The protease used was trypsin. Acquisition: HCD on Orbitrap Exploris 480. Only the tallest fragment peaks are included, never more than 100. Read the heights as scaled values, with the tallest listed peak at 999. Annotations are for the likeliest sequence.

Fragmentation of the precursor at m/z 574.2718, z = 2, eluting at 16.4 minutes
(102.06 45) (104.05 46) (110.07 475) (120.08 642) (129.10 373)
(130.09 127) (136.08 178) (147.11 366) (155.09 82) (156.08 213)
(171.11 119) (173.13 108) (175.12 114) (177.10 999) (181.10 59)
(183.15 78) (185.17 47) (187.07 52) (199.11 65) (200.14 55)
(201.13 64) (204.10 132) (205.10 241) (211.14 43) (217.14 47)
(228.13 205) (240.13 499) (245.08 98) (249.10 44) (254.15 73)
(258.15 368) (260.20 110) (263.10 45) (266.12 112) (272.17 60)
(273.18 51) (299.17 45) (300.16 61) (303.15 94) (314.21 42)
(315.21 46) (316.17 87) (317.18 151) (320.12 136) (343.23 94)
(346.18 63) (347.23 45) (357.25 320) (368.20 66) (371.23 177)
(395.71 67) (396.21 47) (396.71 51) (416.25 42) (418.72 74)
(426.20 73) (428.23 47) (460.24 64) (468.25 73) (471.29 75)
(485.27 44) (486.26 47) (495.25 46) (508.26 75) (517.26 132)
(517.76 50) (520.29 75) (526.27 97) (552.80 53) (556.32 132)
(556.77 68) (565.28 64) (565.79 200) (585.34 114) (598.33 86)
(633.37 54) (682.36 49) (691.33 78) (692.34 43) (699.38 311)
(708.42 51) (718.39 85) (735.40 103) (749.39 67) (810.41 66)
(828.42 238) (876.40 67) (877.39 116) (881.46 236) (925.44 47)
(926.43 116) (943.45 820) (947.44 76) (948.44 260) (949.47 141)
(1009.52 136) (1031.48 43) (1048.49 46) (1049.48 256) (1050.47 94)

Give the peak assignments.
147.11: y1+, 260.20: y2+, 357.25: y3+, 471.29: y4+, 585.34: y5+, 699.38: y6+, 828.42: y7+, 943.45: y8+, 205.10: b2+, 320.12: b3+, 129.10: y1-H2O+, 130.09: y1-NH3+, 682.36: y6-NH3+, 810.41: y7-H2O+, 925.44: y8-H2O+, 926.43: y8-NH3+, 177.10: a2+, 102.06: E immonium, 120.08: F immonium

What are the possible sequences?
GFDENNNPIK 0.99